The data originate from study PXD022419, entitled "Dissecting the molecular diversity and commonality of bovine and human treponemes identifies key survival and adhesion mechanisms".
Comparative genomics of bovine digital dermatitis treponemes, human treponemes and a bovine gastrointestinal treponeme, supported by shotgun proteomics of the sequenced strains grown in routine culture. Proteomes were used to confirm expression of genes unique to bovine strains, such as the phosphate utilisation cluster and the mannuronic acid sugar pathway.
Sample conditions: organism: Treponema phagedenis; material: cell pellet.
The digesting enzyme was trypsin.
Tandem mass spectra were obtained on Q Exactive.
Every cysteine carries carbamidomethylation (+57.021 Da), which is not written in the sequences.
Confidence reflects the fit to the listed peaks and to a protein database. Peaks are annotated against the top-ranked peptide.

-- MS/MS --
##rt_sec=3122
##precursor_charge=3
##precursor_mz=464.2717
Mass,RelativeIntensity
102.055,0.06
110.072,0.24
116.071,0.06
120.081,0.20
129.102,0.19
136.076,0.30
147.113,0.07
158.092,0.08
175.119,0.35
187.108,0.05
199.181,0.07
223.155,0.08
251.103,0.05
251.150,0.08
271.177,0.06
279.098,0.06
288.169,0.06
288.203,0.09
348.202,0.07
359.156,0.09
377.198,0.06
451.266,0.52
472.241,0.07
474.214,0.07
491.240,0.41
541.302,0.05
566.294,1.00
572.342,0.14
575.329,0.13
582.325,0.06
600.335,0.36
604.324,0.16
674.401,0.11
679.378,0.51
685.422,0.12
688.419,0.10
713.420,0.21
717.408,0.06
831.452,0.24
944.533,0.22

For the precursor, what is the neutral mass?
Multiplying (m/z − 1.00728) by 3 gives a neutral mass of 1389.793 Da.

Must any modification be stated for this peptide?
No modifications to list.

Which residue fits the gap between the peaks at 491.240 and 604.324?
Delta = 113.084; match: leucine or isoleucine (L/I) (residue mass 113.084).

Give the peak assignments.
y1 +R (175.119), y3 +AM (377.198), y4 +N (491.240), y5 +I (604.324), y6 +I (717.408), y7 +N (831.452), y8 +I (944.533), y9²⁺ +H (541.302), b6 (674.401), y1-NH3 (158.092), y4-NH3 (474.214), b11-NH3²⁺ (600.335), internal-PLH (348.202), internal-PLHIN (575.329), internal-PLHINI (688.419), immonium H (110.072)

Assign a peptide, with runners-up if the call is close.
VPLHINIINAMR
Confidence in the match: 0.99

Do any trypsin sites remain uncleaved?
Zero missed sites.

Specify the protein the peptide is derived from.
Methyltransferase (FUT82_14650, A0AAE6IVX1, Treponema phagedenis), residues 232 to 243; the same sequence is also encoded elsewhere (other genes: 1).